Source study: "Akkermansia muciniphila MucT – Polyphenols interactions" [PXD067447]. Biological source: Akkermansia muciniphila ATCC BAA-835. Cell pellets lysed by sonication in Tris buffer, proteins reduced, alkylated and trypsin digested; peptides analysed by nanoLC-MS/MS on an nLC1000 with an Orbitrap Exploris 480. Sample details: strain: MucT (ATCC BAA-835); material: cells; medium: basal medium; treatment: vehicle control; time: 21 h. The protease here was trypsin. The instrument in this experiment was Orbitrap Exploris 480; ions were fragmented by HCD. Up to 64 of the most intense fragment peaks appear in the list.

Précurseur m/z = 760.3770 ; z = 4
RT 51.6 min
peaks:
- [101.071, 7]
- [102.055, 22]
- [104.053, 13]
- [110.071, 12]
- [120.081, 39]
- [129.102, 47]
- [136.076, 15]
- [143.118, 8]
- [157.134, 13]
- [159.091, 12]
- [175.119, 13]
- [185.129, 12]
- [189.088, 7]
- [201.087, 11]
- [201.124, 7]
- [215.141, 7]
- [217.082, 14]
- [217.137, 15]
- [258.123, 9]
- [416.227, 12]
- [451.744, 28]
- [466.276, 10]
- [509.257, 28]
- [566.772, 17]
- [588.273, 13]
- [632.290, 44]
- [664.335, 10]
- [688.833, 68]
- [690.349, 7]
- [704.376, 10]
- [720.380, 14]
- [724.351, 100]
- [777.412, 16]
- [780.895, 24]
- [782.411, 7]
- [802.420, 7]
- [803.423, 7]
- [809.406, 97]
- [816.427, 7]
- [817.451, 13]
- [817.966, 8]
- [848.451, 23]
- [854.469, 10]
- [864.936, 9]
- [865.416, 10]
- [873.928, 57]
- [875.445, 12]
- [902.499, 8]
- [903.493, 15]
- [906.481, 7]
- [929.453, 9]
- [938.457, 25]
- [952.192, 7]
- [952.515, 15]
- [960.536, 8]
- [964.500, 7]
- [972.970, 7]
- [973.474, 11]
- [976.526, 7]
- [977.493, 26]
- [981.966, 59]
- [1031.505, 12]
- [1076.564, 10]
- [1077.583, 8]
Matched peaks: 175.119: y1 +R, 451.744: y8(2+), 509.257: y9(2+) +D, 566.772: y10(2+) +D, 632.290: y11(2+) +M, 688.833: y12(2+) +L, 724.351: y13(2+) +A, 780.895: y14(2+) +L, 809.406: y15(2+) +G, 873.928: y16(2+) +E, 938.457: y17(2+) +E, 981.966: y18(2+) +S, 1031.505: y19(2+) +V, 258.123: b2 +AW, 664.335: b5 +KMF, 777.412: b6 +L, 848.451: b7 +A, 977.493: b8 +E, 1076.564: b9 +V, 865.416: y16-NH3(2+), 929.453: y17-H2O(2+), 972.970: y18-H2O(2+), 157.134: internal LA-CO, 185.129: internal LA, 189.088: internal SE-CO, 201.087: internal AE, 217.082: internal SE, 101.071: Imm-Q, 102.055: Imm-E, 104.053: Imm-M, 120.081: Imm-F, 159.091: Imm-W, 973.474: y18-H2O(2+) M+1
Rank 1: AWKMFLAEVSEEGLALMDDQTAREAAR
P(correct): 0.99
Mods: none
Molecular formula: C131H208N36O43S2
Monoisotopic mass: 3037.4637 Da
Precursor mass error: +5.0 ppm
Intensity explained: 72%
Backbone bonds with an ion: 17 of 26
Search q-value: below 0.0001
Neutral mass: 3037.479 Da
Order not fixed by the main ion series: A1-W2, K3-F5, Q20-A26